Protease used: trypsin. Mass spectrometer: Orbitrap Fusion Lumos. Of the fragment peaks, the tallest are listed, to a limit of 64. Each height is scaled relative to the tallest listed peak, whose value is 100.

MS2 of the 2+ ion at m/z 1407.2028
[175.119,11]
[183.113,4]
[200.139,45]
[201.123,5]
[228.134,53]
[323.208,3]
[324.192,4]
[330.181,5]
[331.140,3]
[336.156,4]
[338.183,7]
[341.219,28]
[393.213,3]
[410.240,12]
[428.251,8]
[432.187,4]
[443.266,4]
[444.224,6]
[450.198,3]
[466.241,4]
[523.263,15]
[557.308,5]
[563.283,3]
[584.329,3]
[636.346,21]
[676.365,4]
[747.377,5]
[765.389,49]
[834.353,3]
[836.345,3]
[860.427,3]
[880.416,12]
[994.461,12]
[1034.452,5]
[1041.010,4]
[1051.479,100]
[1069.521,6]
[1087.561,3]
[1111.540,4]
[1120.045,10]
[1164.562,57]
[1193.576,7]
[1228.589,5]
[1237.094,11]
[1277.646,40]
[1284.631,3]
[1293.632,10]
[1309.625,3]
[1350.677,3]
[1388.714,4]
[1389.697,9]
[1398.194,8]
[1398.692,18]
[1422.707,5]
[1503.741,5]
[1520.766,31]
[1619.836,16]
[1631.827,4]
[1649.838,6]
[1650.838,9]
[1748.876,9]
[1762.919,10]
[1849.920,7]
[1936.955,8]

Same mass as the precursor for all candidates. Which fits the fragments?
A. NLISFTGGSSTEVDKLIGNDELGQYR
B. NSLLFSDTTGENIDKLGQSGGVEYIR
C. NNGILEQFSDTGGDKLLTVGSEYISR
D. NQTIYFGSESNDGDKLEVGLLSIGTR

It's A: NLISFTGGSSTEVDKLIGNDELGQYR. The b and y ions that match come to 28 for A, 5 for B, 1 for C and 1 for D.

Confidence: 99%
Fragment assignments:
175.12: y1
338.18: y2
466.24: y3
523.26: y4
636.35: y5
765.39: y6
880.42: y7
994.46: y8
1051.48: y9
1164.56: y10
1277.65: y11
1520.77: y13
1619.84: y14
1748.88: y15
1849.92: y16
1936.96: y17
1041.01: y19 2+
1069.52: y20 2+
1120.05: y21 2+
1193.58: y22 2+
1237.09: y23 2+
228.13: b2
341.22: b3
428.25: b4
676.37: b6
1293.63: b13
1649.84: b16
1762.92: b17
747.38: y6-H2O
1034.45: y9-NH3
1388.71: y12-NH3
1503.74: y13-NH3
1111.54: y21-NH3 2+
1228.59: y23-NH3 2+
1284.63: y24-H2O 2+
323.21: b3-H2O
324.19: b3-NH3
410.24: b4-H2O
557.31: b5-H2O
1631.83: b16-H2O
200.14: a2
1398.19: precursor-H2O 2+
1398.69: precursor-NH3 2+
183.11: int. IS-H2O
201.12: int. IS
336.16: int. SFT
1650.84: b16 isotope